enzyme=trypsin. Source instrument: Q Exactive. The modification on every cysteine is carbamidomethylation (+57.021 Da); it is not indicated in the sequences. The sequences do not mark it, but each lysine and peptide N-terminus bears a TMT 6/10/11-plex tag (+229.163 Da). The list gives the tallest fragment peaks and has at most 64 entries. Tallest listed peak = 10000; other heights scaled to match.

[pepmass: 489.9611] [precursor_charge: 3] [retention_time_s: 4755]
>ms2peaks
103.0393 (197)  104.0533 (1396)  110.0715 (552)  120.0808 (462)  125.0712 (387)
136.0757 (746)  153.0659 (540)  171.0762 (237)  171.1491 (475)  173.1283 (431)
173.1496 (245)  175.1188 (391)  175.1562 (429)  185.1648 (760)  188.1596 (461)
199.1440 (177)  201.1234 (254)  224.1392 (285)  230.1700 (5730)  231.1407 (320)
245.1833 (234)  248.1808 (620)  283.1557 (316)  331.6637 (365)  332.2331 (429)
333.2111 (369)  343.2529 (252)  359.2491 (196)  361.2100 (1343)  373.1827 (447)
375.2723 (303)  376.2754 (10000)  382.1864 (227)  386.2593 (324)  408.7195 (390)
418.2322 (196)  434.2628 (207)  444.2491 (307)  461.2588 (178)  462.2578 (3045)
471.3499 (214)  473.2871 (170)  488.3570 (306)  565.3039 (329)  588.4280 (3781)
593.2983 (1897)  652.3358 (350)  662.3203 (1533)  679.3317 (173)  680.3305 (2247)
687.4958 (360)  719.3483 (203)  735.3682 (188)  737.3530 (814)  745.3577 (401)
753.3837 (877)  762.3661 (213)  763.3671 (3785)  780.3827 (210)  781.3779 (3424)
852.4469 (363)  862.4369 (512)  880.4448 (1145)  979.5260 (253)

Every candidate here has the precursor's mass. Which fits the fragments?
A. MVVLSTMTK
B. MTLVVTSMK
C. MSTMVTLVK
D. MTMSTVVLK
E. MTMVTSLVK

The answer is MTMSTVVLK, option D.

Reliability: 99%
Annotated peaks:
ion	m/z
y1	376.2754
y2++	245.1833
y3	588.4280
y4	687.4958
b1	361.2100
b2	462.2578
b3	593.2983
b4	680.3305
b5	781.3779
b6	880.4448
y1-NH3	359.2491
y2-H2O	471.3499
y5-NH3++	386.2593
b2-H2O	444.2491
b4-H2O	662.3203
b5-H2O	763.3671
b6-H2O	862.4369
a2	434.2628
a3	565.3039
a4	652.3358
a5	753.3837
a6	852.4469
int(VV-CO)	171.1491
int(TV-CO)	173.1283
int(VV)	199.1440
int(TV)	201.1234
immonium M	104.0533
intact tag	230.1700